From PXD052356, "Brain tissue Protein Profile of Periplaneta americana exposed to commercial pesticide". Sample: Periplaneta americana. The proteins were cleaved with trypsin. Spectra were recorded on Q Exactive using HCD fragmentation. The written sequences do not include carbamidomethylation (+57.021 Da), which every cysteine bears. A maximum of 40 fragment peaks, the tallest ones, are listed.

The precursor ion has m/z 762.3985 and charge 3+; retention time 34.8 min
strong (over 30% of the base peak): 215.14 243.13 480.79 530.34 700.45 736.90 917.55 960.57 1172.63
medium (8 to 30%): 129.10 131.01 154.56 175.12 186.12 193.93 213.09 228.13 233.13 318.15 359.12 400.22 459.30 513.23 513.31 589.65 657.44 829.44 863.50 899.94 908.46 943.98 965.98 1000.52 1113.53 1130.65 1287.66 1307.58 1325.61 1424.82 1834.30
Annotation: 175.12 y1; 459.30 y3; 530.34 y4; 700.45 y6; 863.50 y7; 960.57 y8; 480.79 y8++; 1172.63 y10; 1287.66 y11; 736.90 y13++; 908.46 y16++; 243.13 b2; 1113.53 b10; 1325.61 b12; 513.31 y4-NH3; 899.94 y16-NH3++; 215.14 a2; 186.12 int(GK); 213.09 int(DP); 228.13 int(IN); 359.12 int(NDE); 400.22 int(VGKD)
Best hit: EIINDEVGKDPDPYGLAIK[+43.0058]R (90%)
Formula: C100H161N27O34; Calculated mass: 2284.1699 Da; Error: +1.6 ppm; Share of listed intensity explained: 73%; Bond coverage: 11 of 19; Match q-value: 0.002; Neutral mass: 2284.174 Da; Residues whose order the peaks leave open: E1-I2, I3-N4, D5-V7, G8-K9, P11-D12, G15-L16, I18-K19